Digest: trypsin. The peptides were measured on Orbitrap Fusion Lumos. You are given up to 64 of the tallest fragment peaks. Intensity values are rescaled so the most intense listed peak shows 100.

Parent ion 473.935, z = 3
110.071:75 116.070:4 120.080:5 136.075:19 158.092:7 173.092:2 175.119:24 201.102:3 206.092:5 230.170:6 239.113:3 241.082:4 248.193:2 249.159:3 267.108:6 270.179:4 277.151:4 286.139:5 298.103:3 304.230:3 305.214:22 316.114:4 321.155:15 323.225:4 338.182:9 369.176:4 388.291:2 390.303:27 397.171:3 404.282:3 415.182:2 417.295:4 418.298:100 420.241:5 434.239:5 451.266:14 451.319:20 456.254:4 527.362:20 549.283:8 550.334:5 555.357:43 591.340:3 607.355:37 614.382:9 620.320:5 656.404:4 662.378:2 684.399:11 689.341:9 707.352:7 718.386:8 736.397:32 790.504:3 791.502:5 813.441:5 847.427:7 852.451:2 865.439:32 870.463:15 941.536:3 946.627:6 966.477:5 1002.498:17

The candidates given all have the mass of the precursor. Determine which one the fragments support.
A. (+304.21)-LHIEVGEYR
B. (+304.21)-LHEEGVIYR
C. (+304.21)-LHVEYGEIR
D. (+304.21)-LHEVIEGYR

B, (+304.21)-LHEEGVIYR. Totals of matched b and y ions: 6 for A, 13 for B, 5 for C and 8 for D.

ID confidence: confident, 99%
Peak labels: 110.071 [Imm-H], 136.075 [Imm-Y], 158.092 [y1-NH3], 175.119 [y1], 239.113 [int(HE-CO)], 267.108 [int(HE)], 270.179 [int(GVI)], 286.139 [int(EGV)], 298.103 [int(EEG-H2O)], 305.214 [whole tag], 316.114 [int(EEG)], 321.155 [y2-NH3], 338.182 [y2], 390.303 [a1], 415.182 [int(EEGV)], 418.298 [b1], 434.239 [y3-NH3], 451.266 [y3], 527.362 [a2], 550.334 [y4], 555.357 [b2], 607.355 [y5], 656.404 [a3], 684.399 [b3], 718.386 [y6-H2O], 736.397 [y6], 813.441 [b4], 847.427 [y7-H2O], 852.451 [b5-H2O], 865.439 [y7], 870.463 [b5], 1002.498 [y8]